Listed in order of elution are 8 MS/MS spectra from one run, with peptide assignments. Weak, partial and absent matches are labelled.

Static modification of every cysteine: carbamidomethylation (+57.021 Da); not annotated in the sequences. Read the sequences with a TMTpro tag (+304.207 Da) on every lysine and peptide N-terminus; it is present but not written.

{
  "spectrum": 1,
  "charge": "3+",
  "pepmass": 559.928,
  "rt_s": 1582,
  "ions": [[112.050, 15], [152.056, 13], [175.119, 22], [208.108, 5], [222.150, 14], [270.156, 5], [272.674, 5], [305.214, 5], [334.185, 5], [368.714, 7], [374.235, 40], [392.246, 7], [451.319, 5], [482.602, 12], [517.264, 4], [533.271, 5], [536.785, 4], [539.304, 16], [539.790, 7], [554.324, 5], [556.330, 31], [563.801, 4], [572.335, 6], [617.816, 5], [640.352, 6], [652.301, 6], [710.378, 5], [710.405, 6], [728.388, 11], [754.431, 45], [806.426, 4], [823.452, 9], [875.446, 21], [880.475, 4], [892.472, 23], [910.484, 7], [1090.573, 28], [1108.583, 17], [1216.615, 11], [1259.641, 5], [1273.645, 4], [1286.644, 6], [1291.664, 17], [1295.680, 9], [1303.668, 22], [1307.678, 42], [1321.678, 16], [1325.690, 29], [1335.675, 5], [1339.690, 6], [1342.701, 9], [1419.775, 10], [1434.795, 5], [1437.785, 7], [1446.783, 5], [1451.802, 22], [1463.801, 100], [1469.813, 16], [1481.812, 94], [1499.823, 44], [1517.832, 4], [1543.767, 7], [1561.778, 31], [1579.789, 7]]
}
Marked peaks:
175.119 y1 +R
556.330 y4 +PQR
754.431 y6 +PT
539.304 y4-NH3
270.156 y4-NH3²⁺
640.352 y5-NH3
368.714 y6-H2O²⁺
823.452 y7-H3PO4
910.484 y8-H3PO4
1108.583 y10-H3PO4
572.335 b3-H3PO4
652.301 b3-H2O
305.214 intact tag
Best candidate: S(+79.97)PTSS(+79.97)PTPQRR - very likely, 90%

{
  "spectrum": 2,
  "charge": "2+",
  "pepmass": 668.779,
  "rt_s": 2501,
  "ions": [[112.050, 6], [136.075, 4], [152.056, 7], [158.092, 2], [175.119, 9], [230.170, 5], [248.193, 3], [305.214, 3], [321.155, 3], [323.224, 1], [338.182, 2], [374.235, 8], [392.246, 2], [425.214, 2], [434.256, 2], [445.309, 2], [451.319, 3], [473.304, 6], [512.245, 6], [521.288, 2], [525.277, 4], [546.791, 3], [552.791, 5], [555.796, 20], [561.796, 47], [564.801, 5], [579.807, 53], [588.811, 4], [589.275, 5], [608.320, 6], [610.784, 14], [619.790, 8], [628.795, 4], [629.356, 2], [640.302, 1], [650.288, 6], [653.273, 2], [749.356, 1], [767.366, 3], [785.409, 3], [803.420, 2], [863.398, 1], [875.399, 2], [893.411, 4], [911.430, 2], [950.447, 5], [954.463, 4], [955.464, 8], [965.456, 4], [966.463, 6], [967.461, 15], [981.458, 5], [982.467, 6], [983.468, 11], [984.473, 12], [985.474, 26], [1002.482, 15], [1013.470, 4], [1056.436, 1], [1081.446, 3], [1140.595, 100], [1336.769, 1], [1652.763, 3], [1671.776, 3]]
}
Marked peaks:
175.119 y1 +R
338.182 y2 +Y
425.214 y3 +S
512.245 y4 +S
158.092 y1-NH3
321.155 y2-NH3
767.366 y7-H3PO4
473.304 b2-H3PO4
640.302 b3-H3PO4
619.790 precursor-H3PO4²⁺
136.075 immonium Y
305.214 intact tag
Best candidate: S(+79.97)VS(+79.97)SSSYR - likely, 65%; or S(+79.97)VSS(+79.97)SSYR - long shot, 20%
Positional isomers that this scan does not fully resolve.

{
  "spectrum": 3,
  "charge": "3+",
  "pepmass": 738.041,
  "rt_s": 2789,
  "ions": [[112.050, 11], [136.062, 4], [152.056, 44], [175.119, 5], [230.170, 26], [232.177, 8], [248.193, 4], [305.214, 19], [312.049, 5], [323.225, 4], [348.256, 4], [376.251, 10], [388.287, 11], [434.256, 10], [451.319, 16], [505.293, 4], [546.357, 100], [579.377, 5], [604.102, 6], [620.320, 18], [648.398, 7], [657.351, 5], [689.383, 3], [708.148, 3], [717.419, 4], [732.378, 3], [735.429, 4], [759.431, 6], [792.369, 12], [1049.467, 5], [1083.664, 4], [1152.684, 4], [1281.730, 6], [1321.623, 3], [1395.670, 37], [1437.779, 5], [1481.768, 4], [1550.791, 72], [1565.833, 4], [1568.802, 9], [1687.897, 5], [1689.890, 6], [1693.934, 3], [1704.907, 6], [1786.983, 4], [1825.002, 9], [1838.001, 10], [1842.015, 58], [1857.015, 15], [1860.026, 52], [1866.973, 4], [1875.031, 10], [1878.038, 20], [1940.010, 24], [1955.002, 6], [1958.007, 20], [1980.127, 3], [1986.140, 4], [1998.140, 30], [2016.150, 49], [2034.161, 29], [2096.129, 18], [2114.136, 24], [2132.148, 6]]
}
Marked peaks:
451.319 y1 +K
579.377 y2 +Q
376.251 b1 +A
1083.664 b5
648.398 y3-H3PO4
735.429 y4-H3PO4
1550.791 y8-H3PO4
1152.684 b6-H3PO4
1281.730 b7-H3PO4
348.256 a1
732.378 precursor-NH3³⁺
305.214 intact tag
Best candidate: ASTSKS(+79.97)ESS(+79.97)QK - toss-up, 45%; or ASTSKS(+79.97)ES(+79.97)SQK - long shot, 15%; or AS(+79.97)TSKSESS(+79.97)QK - long shot, 10%; or AST(+79.97)SKSESS(+79.97)QK - long shot, 5%; or other - long shot, 25%
Positional isomers that this scan does not fully resolve.

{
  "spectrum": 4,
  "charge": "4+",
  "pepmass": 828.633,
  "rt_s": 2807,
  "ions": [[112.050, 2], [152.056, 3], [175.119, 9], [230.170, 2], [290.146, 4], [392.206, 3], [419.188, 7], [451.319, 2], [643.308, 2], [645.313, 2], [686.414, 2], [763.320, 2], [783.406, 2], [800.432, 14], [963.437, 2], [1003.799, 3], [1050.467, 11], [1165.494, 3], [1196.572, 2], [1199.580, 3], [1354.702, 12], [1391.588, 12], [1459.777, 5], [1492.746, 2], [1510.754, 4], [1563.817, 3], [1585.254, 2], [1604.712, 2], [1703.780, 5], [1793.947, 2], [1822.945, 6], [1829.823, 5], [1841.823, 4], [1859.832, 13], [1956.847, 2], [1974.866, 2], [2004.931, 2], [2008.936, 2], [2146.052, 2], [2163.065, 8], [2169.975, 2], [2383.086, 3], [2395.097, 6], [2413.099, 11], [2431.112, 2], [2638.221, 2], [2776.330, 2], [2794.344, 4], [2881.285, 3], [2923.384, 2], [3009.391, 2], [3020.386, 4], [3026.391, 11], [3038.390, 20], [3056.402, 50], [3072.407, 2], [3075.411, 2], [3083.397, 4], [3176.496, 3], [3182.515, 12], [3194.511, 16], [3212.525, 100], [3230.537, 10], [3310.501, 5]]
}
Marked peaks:
175.119 y1 +R
290.146 y2 +D
419.188 y3 +E
763.320 y6 +TQD
963.437 y8 +SL
1050.467 y9 +S
1165.494 y10 +D
1391.588 y12 +PE
1604.712 y14 +GR
1703.780 y15 +V
800.432 b4
1354.702 b9
1859.832 y17-H3PO4
1974.866 y18-H3PO4
783.406 b4-NH3
392.206 b4-NH3²⁺
1510.754 b11-H3PO4
1822.945 b14-H3PO4
Best candidate: SHRDPQTLDSS(+79.97)VGRPEDSSLTQDEDR - likely, 75%; or SHRDPQTLDS(+79.97)SVGRPEDSSLTQDEDR - long shot, 25%
Positional isomers that this scan does not fully resolve.

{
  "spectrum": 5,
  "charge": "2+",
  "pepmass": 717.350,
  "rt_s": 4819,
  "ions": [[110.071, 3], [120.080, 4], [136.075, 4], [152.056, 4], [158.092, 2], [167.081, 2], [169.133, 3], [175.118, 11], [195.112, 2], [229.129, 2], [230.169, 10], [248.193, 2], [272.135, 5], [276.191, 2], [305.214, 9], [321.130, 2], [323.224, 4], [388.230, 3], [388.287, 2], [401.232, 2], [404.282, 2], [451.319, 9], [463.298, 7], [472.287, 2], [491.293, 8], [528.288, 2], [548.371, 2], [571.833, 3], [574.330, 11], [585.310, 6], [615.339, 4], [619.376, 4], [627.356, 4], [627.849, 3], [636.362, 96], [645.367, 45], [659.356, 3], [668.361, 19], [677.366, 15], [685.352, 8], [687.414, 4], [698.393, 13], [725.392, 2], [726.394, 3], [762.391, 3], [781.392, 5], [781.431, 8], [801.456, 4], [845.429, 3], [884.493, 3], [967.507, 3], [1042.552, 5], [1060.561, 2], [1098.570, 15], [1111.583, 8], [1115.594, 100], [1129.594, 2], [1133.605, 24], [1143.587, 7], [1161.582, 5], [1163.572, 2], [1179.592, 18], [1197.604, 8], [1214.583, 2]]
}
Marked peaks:
175.118 y1 +R
388.230 y3 +VN
762.391 y7
491.293 b1 +W
158.092 y1-NH3
272.135 y2-NH3
528.288 y5-CH4SO
585.310 y6-CH4SO
698.393 y7-CH4SO
845.429 y8-H3PO4
574.330 b2-H3PO4
687.414 b3-H3PO4
801.456 b5-H3PO4
1161.582 b8-H3PO4
463.298 a1
668.361 precursor-H3PO4²⁺
685.352 precursor-CH4SO²⁺
305.214 intact tag
Best candidate: WT(+79.97)LGGM(+15.99)VNR - very likely, 90%

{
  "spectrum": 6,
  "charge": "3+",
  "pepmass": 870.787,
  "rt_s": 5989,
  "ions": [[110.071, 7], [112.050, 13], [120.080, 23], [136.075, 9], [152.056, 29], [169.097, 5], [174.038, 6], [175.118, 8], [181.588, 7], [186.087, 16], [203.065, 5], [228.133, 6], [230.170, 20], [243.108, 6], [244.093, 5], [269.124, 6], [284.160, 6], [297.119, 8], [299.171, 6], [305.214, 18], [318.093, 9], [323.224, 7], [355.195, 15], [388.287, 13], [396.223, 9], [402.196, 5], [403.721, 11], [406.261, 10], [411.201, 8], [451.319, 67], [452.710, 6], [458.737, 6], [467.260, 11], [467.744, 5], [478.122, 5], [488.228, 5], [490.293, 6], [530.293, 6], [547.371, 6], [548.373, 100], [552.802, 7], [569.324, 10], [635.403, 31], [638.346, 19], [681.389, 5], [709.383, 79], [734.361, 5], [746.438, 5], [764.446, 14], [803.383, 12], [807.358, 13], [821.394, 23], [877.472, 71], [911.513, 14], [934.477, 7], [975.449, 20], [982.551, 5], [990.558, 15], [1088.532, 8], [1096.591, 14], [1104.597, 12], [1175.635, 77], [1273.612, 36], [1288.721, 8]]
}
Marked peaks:
451.319 y1 +K
548.373 y2 +P
635.403 y3 +S
764.446 y4 +E
911.513 y5 +F
982.551 y6 +A
1096.591 y8 +GG
406.261 b1 +T
569.324 b2 +Y
807.358 b4 +S(+79.97)A
975.449 b6 +PA
1088.532 b7 +I
1273.612 b9 +NA
746.438 y4-H2O
638.346 b3-H3PO4
709.383 b4-H3PO4
877.472 b6-H3PO4
990.558 b7-H3PO4
1104.597 b8-H3PO4
1175.635 b9-H3PO4
1288.721 b10-H3PO4
169.097 AP internal
186.087 NA internal
228.133 IN internal
243.108 QGG internal
299.171 AIN internal
396.223 PAIN internal
467.260 PAINA internal
120.080 immonium F
136.075 immonium Y
305.214 intact tag
Best candidate: TYS(+79.97)APAINAIQGGAFESPK - near certain, 99%

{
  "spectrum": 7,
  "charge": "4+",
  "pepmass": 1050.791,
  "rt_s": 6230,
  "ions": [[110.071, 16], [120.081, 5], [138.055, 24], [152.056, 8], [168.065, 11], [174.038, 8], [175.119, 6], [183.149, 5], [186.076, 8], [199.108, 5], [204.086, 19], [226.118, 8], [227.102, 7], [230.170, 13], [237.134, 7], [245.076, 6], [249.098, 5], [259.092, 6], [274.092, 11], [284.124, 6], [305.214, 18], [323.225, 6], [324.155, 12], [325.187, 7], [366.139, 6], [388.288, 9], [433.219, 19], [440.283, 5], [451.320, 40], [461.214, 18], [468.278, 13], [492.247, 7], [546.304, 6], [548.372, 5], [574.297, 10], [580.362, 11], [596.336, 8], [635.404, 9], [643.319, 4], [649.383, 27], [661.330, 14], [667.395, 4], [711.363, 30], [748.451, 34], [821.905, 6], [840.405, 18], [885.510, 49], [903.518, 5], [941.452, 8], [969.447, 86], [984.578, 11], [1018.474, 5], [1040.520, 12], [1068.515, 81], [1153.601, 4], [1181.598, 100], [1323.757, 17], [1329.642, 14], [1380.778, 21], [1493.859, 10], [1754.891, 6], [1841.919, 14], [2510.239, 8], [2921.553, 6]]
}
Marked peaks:
451.320 y1 +K
580.362 y2 +E
492.247 y5²⁺ +HVS(+79.97)
468.278 b1 +Y
596.336 b2 +Q
711.363 b3 +D
840.405 b4 +E
969.447 b5 +E
1068.515 b6 +V
1181.598 b7 +L
1754.891 b12
1841.919 b13 +S
2510.239 b19
649.383 y3-H3PO4
748.451 y4-H3PO4
885.510 y5-H3PO4
984.578 y6-H3PO4
1323.757 y9-H3PO4
1380.778 y10-H3PO4
1493.859 y11-H3PO4
2921.553 y24-H3PO4
440.283 a1
941.452 a5
1040.520 a6
1153.601 a7
199.108 PE-CO internal
226.118 PQ internal
227.102 PE internal
237.134 VH internal
245.076 DE internal
259.092 EE internal
284.124 GPE internal
324.155 PPE internal
325.187 PQV internal
461.214 PPEH internal
574.297 PPEHI internal
661.330 PPEHIS internal
110.071 immonium H
305.214 intact tag
Best candidate: YQDEEVLPPEHISPQVTNEVLGPELVHVS(+79.97)EK - near certain, 99%

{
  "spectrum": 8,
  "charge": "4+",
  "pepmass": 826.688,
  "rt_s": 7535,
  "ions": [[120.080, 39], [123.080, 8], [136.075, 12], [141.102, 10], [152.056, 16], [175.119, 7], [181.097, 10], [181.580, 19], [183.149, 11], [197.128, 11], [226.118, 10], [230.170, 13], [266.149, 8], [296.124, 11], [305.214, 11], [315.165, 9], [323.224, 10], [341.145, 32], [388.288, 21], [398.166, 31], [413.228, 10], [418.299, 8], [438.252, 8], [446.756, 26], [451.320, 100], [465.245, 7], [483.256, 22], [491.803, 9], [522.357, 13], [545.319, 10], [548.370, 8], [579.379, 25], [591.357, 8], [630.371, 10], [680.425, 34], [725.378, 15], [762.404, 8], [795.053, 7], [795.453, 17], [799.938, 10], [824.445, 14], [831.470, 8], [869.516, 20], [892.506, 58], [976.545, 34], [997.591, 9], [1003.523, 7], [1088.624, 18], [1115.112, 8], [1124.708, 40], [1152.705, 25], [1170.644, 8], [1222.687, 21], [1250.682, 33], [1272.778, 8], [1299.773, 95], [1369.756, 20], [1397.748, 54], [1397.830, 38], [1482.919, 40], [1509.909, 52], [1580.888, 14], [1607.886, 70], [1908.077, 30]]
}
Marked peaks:
451.320 y1 +K
579.379 y2 +Q
680.425 y3 +T
795.453 y4 +D
892.506 y5 +P
446.756 y5²⁺
1250.682 b8
1397.748 b9 +F
1607.886 b11 +PL
1088.624 y7-H3PO4
799.938 y13-H3PO4²⁺
869.516 b5-H3PO4
491.803 b6-H3PO4²⁺
1152.705 b8-H3PO4
1299.773 b9-H3PO4
1509.909 b11-H3PO4
1222.687 a8
1369.756 a9
226.118 PAG internal
341.145 PAGD internal
398.166 PAGDG internal
120.080 immonium F
305.214 intact tag
Best candidate: ERPIS(+79.97)LGIFPLPAGDGLLT(+79.97)PDTQK - very likely, 90%

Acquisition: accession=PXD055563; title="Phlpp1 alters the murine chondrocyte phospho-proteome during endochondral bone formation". Sample organism: Mus musculus. Protease used: trypsin. Instrument used: Orbitrap Fusion Lumos.